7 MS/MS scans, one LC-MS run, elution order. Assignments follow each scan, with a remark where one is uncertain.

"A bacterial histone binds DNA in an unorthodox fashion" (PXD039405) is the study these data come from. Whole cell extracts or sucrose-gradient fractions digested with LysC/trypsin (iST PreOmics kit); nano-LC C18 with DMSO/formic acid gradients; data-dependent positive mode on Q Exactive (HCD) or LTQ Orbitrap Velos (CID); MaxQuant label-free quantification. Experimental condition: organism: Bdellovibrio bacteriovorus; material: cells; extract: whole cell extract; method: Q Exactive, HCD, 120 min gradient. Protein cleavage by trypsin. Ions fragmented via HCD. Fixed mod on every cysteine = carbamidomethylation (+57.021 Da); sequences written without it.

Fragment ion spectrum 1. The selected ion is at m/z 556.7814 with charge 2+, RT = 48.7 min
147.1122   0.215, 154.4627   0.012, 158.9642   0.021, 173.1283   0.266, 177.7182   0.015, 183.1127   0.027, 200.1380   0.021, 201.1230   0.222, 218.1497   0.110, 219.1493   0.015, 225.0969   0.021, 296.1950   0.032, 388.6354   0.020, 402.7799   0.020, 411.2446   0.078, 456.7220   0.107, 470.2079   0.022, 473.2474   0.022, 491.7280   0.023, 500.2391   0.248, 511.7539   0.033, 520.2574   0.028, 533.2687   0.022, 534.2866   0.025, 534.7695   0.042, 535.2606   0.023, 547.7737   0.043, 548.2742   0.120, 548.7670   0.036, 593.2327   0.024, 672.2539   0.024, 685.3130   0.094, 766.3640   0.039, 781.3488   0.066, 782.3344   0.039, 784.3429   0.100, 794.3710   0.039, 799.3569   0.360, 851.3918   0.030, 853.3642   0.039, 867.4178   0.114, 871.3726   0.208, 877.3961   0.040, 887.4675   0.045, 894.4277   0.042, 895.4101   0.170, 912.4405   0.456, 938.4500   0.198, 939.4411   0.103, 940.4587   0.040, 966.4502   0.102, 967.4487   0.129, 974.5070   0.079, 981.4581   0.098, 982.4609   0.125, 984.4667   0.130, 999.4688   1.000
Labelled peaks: 147.1122 -> y1 +K; 218.1497 -> y2 +A; 534.2866 -> y5 +QST; 685.3130 -> y6 +E[Cation:Na]; 799.3569 -> y7 +N; 912.4405 -> y8 +L; 456.7220 -> y8^2+; 999.4688 -> y9 +S; 500.2391 -> y9^2+; 201.1230 -> b2 +IS; 794.3710 -> b7; 895.4101 -> b8 +T; 966.4502 -> b9 +A; 200.1380 -> y2-H2O; 781.3488 -> y7-H2O; 782.3344 -> y7-NH3; 894.4277 -> y8-H2O; 981.4581 -> y9-H2O; 491.7280 -> y9-NH3^2+; 183.1127 -> b2-H2O; 296.1950 -> b3-H2O; 877.3961 -> b8-H2O; 173.1283 -> a2; 867.4178 -> a8; 938.4500 -> a9; 547.7737 -> precursor-H2O^2+; 548.2742 -> precursor-NH3^2+
Putative peptide: ISLNEQSTAK plus a sodium ion in place of a proton (+21.982 Da), site not determined
Conf.: very likely
Other candidates: -
Source protein: Uncharacterized protein (Bd0161, Q6MRC7)
Neutral mass: 1111.548 Da

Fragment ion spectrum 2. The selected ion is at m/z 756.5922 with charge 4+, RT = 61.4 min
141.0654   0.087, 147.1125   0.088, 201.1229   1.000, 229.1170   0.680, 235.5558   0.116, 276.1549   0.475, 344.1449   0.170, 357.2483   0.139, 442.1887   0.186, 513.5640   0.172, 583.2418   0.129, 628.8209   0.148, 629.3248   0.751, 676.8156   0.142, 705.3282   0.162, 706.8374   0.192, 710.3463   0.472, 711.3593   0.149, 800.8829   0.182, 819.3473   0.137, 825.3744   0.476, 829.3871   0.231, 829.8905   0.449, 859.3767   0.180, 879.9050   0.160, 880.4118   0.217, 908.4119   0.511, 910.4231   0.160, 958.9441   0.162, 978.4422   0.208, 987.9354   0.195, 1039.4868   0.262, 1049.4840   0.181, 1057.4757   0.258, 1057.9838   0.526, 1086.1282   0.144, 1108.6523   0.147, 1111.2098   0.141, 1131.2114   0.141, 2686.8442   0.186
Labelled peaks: 147.1125 -> y1 +K; 276.1549 -> y2 +E; 710.3463 -> y5 +YRD; 825.3744 -> y6 +D; 706.8374 -> y13^2+; 800.8829 -> y15^2+ +ST; 829.3871 -> y16^2+ +G; 879.9050 -> y17^2+ +T; 908.4119 -> y18^2+ +G; 958.9441 -> y19^2+ +T; 229.1170 -> b2 +VE; 344.1449 -> b3 +D; 819.3473 -> b8; 978.4422 -> y20-H2O^2+; 1057.4757 -> y22-H2O^2+; 1057.9838 -> y22-NH3^2+; 201.1229 -> a2; 829.8905 -> y16^2+ M+1; 880.4118 -> y17^2+ M+1
Putative peptide: VEDSGTETAGTGTGTGSTGTGGTTIDYRDEK selected as M+2
Conf.: very likely
Other candidates: -
Theoretical neutral mass: 3020.3330 Da
Source protein: Uncharacterized protein (Bd2212, Q6ML11)
Neutral mass: 3022.340 Da (M+2 peak)
Order not fixed by the main ion series: V1-E2, S4-T8, A9-G12, S17-T18, G19-I25, Y27-D29

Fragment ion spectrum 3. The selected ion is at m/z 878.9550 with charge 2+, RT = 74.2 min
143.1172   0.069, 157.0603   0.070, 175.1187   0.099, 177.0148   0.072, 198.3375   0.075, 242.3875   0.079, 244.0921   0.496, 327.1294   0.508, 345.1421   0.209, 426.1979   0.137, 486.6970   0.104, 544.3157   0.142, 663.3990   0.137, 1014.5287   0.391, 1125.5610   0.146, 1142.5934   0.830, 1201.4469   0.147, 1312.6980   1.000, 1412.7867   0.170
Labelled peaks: 175.1187 -> y1 +R; 544.3157 -> y4 +QQI; 1014.5287 -> y8; 1142.5934 -> y9 +Q; 1312.6980 -> y11 +GI; 244.0921 -> b2 +NE; 345.1421 -> b3 +T; 1125.5610 -> y9-NH3; 327.1294 -> b3-H2O; 426.1979 -> b4-H2O
Putative peptide: NETVGIQNEQVQQIR selected as M+1
Conf.: near certain
Other candidates: -
Theoretical neutral mass: 1754.8911 Da
Source protein: Transporter (B9G79_14060, A0A1Z3NAW0)
Neutral mass: 1755.895 Da (M+1 peak)
Order not fixed by the main ion series: N1-E2, G5-I6, N8-V11, Q12-I14

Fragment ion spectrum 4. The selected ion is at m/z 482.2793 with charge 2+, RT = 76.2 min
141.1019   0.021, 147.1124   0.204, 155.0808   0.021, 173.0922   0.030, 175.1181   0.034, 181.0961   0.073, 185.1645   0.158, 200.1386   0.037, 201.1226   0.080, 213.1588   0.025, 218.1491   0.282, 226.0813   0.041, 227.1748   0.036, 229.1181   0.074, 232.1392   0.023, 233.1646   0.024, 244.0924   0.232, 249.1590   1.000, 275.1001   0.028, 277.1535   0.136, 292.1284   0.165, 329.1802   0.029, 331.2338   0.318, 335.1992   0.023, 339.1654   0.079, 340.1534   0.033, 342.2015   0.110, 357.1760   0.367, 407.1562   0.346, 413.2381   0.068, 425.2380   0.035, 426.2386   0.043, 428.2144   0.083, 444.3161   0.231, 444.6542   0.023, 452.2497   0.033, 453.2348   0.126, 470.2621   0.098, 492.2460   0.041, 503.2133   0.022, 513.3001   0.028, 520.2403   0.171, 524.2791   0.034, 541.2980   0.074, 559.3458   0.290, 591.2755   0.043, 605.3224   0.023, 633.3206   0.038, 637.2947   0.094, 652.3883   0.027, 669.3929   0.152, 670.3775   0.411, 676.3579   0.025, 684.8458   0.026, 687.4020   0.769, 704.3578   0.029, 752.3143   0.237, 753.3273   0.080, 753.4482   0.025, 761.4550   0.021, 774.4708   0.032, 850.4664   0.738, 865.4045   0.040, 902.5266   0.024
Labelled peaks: 147.1124 -> y1 +K; 218.1491 -> y2 +A; 331.2338 -> y3 +L; 444.3161 -> y4 +I; 559.3458 -> y5 +D; 687.4020 -> y6 +Q; 850.4664 -> y7 +Y; 277.1535 -> b2 +IY; 520.2403 -> b4 +QD; 633.3206 -> b5 +I; 200.1386 -> y2-H2O; 201.1226 -> y2-NH3; 669.3929 -> y6-H2O; 670.3775 -> y6-NH3; 335.1992 -> y6-H2O^2+; 503.2133 -> b4-NH3; 249.1590 -> a2; 492.2460 -> a4; 227.1748 -> IL internal; 229.1181 -> DI internal; 244.0924 -> QD internal; 292.1284 -> YQ internal; 342.2015 -> DIL internal; 357.1760 -> QDI internal; 407.1562 -> YQD internal; 413.2381 -> DILA internal; 470.2621 -> QDIL internal
Putative peptide: IYQDILAK
Conf.: near certain
Other candidates: -
Theoretical neutral mass: 962.5437 Da
Source protein: Uncharacterized protein (B9G79_16645, A0A1Z3NC78)
Neutral mass: 962.544 Da
Order not fixed by the main ion series: none

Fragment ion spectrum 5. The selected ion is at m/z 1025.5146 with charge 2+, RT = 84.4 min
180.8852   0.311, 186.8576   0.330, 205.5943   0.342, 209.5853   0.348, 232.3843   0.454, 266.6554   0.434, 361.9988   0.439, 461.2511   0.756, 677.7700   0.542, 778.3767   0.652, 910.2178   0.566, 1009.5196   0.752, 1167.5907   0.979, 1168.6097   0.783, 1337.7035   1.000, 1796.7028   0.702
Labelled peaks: 461.2511 -> y3 +WQK; 1009.5196 -> y8; 1167.5907 -> y10 +TG; 1337.7035 -> y12 +GI
Putative peptide: GLAGSGGPDGITGPHSNIWQK selected as M+1
Conf.: toss-up
Other candidates: -
Neutral mass: 2049.015 Da (M+1 peak)

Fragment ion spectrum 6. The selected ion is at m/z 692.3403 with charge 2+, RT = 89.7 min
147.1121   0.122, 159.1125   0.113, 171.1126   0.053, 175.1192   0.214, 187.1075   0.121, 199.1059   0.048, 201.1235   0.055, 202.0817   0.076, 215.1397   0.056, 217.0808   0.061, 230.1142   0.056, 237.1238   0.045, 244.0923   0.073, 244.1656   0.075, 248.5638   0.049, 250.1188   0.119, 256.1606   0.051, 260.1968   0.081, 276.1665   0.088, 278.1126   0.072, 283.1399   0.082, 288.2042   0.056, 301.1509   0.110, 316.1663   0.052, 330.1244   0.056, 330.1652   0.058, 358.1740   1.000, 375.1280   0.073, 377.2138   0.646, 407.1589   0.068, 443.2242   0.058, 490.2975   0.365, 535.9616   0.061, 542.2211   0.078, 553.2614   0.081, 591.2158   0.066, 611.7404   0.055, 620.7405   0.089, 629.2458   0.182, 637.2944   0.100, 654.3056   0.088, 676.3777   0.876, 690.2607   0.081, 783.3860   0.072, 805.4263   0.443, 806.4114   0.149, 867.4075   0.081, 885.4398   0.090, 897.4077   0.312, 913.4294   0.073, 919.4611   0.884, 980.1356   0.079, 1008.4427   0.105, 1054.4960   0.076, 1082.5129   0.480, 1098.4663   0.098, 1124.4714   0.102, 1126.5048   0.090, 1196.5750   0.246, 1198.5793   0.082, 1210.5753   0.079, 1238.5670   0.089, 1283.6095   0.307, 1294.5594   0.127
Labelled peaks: 175.1192 -> y1 +R; 276.1665 -> y2 +T; 377.2138 -> y3 +T; 490.2975 -> y4 +I; 676.3777 -> y5 +W; 805.4263 -> y6 +E; 919.4611 -> y7 +N; 1196.5750 -> y9 +NY; 1283.6095 -> y10 +S; 187.1075 -> b2 +VS; 301.1509 -> b3 +N; 283.1399 -> b3-H2O; 159.1125 -> a2; 202.0817 -> SN internal; 215.1397 -> IT internal; 244.0923 -> NE internal; 250.1188 -> NY-CO internal; 278.1126 -> NY internal; 407.1589 -> YNE internal
Putative peptide: VSNYNEWITTR selected as M+1
Conf.: near certain
Other candidates: -
Theoretical neutral mass: 1381.6626 Da
Source protein: Lipoprotein (B9G79_17815, A0A1Z3NCU9)
Neutral mass: 1382.666 Da (M+1 peak)
Order not fixed by the main ion series: none

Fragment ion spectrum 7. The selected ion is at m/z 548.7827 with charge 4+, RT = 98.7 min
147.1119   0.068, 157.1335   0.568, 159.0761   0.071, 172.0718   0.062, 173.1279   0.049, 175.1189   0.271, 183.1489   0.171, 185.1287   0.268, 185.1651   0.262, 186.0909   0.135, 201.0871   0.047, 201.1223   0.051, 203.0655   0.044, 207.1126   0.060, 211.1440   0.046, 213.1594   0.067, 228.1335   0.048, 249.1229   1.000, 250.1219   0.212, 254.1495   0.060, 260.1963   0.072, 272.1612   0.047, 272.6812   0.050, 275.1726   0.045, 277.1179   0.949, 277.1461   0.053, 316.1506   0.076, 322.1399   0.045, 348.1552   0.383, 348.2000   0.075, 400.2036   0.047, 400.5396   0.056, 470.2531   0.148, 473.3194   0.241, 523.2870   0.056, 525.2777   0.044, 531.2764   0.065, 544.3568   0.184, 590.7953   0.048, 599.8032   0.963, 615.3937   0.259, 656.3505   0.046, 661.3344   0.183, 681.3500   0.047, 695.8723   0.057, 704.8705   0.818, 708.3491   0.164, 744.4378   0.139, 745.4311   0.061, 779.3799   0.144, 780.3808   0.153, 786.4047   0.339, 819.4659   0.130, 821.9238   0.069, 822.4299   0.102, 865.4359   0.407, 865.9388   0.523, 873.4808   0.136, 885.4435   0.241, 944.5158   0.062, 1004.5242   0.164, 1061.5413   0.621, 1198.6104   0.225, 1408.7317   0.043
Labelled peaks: 175.1189 -> y1 +R; 473.3194 -> y4 +GIK; 544.3568 -> y5 +A; 272.6812 -> y5^2+; 615.3937 -> y6 +A; 744.4378 -> y7 +E; 873.4808 -> y8 +E; 1004.5242 -> y9 +M; 1061.5413 -> y10 +G; 531.2764 -> y10^2+; 1198.6104 -> y11 +H; 599.8032 -> y11^2+; 400.2036 -> y11^3+; 656.3505 -> y12^2+ +I; 1408.7317 -> y13 +P; 704.8705 -> y13^2+; 470.2531 -> y13^3+; 786.4047 -> y14^2+ +Y; 821.9238 -> y15^2+ +A; 865.4359 -> y16^2+ +S; 277.1179 -> b2 +FE; 348.1552 -> b3 +A; 590.7953 -> y11-H2O^2+; 695.8723 -> y13-H2O^2+; 249.1229 -> a2; 157.1335 -> AI-CO internal; 159.0761 -> SA internal; 173.1279 -> IS-CO internal; 183.1489 -> PI-CO internal; 185.1287 -> AI internal; 201.0871 -> EA internal; 201.1223 -> IS internal; 211.1440 -> PI internal; 254.1495 -> AIS-H2O internal; 272.1612 -> AIS internal; 322.1399 -> SAY internal; 348.2000 -> PIH internal; 400.5396 -> y11^3+ M+1; 822.4299 -> y15^2+ M+1; 865.9388 -> y16^2+ M+1
Putative peptide: FEAISAYPIHGMEEAAGIKR selected as M+2
Conf.: near certain
Other candidates: -
Theoretical neutral mass: 2189.0939 Da
Source protein: Iron ABC transporter (B9G79_10825, A0A1Z3N973)
Neutral mass: 2191.102 Da (M+2 peak)
Order not fixed by the main ion series: F1-E2, G17-K19